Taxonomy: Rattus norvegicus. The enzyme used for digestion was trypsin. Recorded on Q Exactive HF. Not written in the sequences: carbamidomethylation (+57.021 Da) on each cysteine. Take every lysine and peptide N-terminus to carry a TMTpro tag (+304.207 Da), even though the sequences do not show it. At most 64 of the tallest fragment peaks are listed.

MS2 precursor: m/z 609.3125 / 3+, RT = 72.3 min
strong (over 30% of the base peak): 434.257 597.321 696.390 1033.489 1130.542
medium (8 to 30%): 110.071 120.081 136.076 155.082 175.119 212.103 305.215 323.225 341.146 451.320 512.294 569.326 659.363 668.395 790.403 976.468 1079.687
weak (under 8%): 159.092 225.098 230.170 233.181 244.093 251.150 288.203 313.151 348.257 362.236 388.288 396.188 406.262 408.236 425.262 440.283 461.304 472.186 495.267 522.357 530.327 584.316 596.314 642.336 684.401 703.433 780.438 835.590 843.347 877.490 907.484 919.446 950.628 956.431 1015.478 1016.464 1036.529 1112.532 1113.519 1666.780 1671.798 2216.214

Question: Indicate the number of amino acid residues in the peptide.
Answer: A total of 13 residues.

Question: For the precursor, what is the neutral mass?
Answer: Result 1824.916 Da; calc: (m/z − 1.00728) × 3.

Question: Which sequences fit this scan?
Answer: EYVPGGEMFSHLR
Match probability: 0.99

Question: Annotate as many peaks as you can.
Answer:
597.321  b(2)
1130.542  y(10)
1033.489  y(9)
434.257  b(1)
696.390  b(3)
659.363  y(5)
790.403  y(6)
110.071  Imm-H
136.076  Imm-Y
976.468  y(8)
569.326  a(2)
512.294  y(4)
668.395  a(3)
120.081  Imm-F
175.119  y(1)
341.146  PGGE internal
305.215  cleaved tag
155.082  PG internal
212.103  PGG internal
919.446  y(7)
288.203  y(2)
1113.519  y(10)-NH3
1016.464  y(9)-NH3
1036.529  b(7)
425.262  y(3)
406.262  a(1)
244.093  GGE internal
408.236  y(3)-NH3
1112.532  y(10)-H2O
225.098  SH internal
495.267  y(4)-NH3
1015.478  y(9)-H2O
907.484  b(6)
642.336  y(5)-NH3
472.186  PGGEM internal
251.150  HL internal

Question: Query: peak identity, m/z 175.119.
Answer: The ion at m/z 175.119 is y(1), corresponding to the last residue (R), charge 1+.

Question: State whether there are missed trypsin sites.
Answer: Missed sites: 0.